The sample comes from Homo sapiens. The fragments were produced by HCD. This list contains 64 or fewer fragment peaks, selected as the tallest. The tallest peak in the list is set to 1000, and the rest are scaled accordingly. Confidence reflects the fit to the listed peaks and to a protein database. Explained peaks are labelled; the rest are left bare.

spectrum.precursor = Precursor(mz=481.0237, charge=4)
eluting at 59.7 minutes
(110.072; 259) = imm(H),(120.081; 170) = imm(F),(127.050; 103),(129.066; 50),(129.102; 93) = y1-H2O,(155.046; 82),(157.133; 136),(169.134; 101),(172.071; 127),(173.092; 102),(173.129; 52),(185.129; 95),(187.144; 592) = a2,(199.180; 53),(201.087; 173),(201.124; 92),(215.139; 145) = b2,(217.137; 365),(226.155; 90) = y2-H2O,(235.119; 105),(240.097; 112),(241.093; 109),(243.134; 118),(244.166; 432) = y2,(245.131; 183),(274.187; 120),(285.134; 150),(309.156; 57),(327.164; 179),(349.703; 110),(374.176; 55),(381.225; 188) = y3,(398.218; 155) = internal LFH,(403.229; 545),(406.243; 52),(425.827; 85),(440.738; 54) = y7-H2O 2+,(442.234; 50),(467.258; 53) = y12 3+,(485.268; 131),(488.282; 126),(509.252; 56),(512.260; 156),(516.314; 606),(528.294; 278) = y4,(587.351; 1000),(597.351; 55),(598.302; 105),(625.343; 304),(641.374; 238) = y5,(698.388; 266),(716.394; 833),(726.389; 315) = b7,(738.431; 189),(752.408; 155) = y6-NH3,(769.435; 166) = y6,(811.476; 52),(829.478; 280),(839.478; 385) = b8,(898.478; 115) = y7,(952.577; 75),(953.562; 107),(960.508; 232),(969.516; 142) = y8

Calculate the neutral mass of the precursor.
Subtract 1.00728 from the m/z and multiply the result by 4: 1920.066 Da.

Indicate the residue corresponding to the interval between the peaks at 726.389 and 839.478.
A gap of 113.089 fits leucine or isoleucine (L/I), residue mass 113.084.

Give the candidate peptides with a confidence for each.
TILHGGFLLAEQLFHPK [0.99]

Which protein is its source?
Gem-associated protein 4 (GEMIN4, P57678), residues 13 to 29.